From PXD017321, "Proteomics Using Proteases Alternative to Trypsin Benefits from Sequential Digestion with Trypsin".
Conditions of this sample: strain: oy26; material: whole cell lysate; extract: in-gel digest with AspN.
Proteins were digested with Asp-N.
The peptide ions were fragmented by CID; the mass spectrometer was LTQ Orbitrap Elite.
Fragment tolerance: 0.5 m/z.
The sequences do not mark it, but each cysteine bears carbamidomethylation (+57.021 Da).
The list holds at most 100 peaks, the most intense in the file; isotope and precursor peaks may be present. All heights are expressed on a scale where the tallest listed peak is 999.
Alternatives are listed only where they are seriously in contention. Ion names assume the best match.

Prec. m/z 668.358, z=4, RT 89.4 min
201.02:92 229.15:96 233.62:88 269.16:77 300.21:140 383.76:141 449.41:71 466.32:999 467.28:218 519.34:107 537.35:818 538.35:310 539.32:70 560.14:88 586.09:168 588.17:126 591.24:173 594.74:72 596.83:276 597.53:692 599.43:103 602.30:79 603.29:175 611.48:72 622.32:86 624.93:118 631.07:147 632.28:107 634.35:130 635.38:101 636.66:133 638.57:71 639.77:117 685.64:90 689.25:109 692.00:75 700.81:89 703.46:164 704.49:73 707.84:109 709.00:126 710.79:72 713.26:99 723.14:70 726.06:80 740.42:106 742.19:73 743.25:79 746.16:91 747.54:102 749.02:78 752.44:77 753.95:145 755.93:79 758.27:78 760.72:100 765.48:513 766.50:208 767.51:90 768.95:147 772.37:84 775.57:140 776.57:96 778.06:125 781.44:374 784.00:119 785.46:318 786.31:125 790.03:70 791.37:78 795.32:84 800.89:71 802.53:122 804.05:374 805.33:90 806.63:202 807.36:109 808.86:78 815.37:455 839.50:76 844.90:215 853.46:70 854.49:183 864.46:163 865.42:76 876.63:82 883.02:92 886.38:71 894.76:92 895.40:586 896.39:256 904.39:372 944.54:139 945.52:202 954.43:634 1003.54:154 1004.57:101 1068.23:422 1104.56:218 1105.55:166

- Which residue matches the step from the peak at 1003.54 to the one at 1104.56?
  The observed gap, 101.02, agrees with the residue mass of threonine (T), 101.05.

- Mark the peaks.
  466.32 is y4; 537.35 is y5; 269.16 is y5²⁺; 765.48 is y7; 864.46 is y8; 784.00 is y14²⁺; 791.37 is y20³⁺; 229.15 is b2; 300.21 is b3; 599.43 is b5; 1003.54 is b8; 1104.56 is b9; 804.05 is b13²⁺; 853.46 is b14²⁺; 904.39 is b15²⁺; 519.34 is y5-H2O; 634.35 is y6-H2O; 467.28 is y4+i; 538.35 is y5+i; 766.50 is y7+i; 865.42 is y8+i; 1004.57 is b8+i; 1105.55 is b9+i

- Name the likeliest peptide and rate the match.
  DIALWKFETPKYNVTVIDAPGHR, confident

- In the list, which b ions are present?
  b2, b3, b5, b8, b9, b13, b14 and b15.

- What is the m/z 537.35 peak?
  The ion y5 gives the peak at m/z 537.35; it corresponds to the last 5 residues (APGHR), charge 1+.

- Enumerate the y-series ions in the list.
  y4, y5, y7, y8, y14 and y20.